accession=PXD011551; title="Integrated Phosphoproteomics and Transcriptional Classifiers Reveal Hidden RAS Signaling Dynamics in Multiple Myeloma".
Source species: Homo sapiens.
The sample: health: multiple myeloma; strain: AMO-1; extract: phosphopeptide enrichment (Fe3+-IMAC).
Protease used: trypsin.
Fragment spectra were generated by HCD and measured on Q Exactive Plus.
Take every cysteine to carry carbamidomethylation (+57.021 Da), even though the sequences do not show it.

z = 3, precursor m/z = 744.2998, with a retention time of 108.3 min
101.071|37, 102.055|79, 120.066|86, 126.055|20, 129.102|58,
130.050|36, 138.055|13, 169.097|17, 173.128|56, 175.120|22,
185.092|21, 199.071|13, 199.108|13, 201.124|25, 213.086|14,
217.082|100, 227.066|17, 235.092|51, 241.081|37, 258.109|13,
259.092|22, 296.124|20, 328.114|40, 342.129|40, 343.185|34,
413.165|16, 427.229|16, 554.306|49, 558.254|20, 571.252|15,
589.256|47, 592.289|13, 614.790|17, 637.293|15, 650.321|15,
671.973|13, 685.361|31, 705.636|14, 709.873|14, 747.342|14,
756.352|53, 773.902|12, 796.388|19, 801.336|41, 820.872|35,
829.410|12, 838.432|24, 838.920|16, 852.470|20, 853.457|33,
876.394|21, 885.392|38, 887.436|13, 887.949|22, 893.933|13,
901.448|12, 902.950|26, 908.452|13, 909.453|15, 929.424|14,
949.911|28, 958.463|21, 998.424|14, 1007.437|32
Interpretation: ERDTSPDKGELVS(ph)DEEEDT (confident)
Modifications: phosphorylation on S13
Elemental formula: C85H136N23O45P
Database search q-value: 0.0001
Taxon: Homo sapiens
Precursor neutral mass: 2229.878 Da
Residues whose order the peaks leave open: E1-S5, P6-D7, G9-E10, V12-E17
Ions assigned: [(102.055, "a1"), (120.066, "y1"), (217.082, "y2-H2O"), (235.092, "y2"), (558.254, "b10²⁺"), (571.252, "b5-H2O"), (589.256, "b5"), (614.790, "b11²⁺"), (756.352, "b14-H3PO4²⁺"), (801.336, "b7"), (820.872, "b15-H3PO4²⁺"), (885.392, "b16-H3PO4²⁺"), (929.424, "b8"), (949.911, "b17-H3PO4²⁺"), (1007.437, "b18-H3PO4²⁺")]